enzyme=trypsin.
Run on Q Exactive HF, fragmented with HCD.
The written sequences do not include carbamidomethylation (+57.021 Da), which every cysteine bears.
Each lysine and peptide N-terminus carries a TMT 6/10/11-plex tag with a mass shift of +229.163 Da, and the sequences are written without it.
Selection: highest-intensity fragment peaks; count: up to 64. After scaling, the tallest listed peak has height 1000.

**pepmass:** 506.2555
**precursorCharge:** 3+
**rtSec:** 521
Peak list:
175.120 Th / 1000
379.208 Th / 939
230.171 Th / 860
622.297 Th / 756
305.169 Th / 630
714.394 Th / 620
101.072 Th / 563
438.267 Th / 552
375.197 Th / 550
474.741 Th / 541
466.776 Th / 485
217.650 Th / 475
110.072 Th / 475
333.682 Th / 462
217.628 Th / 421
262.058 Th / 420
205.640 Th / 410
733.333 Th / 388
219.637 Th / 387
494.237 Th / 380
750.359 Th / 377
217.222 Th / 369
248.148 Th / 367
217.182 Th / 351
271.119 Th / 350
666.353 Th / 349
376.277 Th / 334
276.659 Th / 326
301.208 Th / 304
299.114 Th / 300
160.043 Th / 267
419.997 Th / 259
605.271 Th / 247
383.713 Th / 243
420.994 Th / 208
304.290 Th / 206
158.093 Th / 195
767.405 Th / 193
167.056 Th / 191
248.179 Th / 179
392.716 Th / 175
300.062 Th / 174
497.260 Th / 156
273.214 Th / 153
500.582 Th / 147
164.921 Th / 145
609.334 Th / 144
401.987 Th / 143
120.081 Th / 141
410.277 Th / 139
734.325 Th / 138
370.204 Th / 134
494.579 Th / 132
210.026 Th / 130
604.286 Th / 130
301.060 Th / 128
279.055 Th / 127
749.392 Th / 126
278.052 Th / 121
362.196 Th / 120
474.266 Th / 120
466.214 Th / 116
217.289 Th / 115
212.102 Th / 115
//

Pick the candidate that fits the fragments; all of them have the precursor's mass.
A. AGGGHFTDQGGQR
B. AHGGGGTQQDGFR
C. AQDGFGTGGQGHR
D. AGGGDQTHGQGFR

(B)
In terms of matched b and y ions, the counts are 4 for A, 15 for B, 3 for C and 3 for D.

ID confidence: 0.99
Ions assigned: {"175.120": "y1", "379.208": "y3", "494.237": "y4", "622.297": "y5", "750.359": "y6", "301.208": "b1", "438.267": "b2", "219.637": "b2^2+", "248.148": "b3^2+", "276.659": "b4^2+", "609.334": "b5", "305.169": "b5^2+", "666.353": "b6", "333.682": "b6^2+", "767.405": "b7", "158.093": "y1-NH3", "604.286": "y5-H2O", "605.271": "y5-NH3", "733.333": "y6-NH3", "749.392": "b7-H2O", "375.197": "b7-H2O^2+", "273.214": "a1", "410.277": "a2", "500.582": "p-NH3^3+", "101.072": "imm(Q)", "110.072": "imm(H)", "120.081": "imm(F)", "230.171": "cleaved tag"}